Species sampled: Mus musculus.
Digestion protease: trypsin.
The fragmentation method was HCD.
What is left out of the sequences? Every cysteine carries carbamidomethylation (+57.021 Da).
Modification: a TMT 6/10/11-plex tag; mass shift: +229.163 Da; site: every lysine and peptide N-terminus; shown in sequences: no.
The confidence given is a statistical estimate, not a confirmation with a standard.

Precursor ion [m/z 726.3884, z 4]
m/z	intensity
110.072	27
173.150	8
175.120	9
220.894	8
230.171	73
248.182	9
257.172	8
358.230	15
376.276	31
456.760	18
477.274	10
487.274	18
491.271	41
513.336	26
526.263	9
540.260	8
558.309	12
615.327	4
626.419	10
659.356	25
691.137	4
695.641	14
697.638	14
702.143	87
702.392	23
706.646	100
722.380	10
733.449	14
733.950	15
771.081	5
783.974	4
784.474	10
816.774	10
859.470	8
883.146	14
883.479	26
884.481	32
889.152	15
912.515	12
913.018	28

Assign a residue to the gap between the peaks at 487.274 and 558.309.
That is a gap of 71.035, so it matches alanine (A) (residue mass 71.037).

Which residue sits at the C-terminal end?
That is lysine (K).

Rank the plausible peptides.
QEATPRS[Phospho]PCTPKEQQLHK - high

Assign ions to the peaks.
376.276: y1
513.336: y2
257.172: y2++
626.419: y3
733.449: y8++
783.974: y9++
358.230: b1
487.274: b2
558.309: b3
659.356: b4
912.515: b6
456.760: b6++
540.260: b7++
491.271: b7-H3PO4++
110.072: imm(H)
230.171: cleaved tag
733.950: y8++ isotope

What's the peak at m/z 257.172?
The annotation at m/z 257.172 is y2++, which stands for the last 2 residues (HK), charge 2+.

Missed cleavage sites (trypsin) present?
2, after R6 and K12.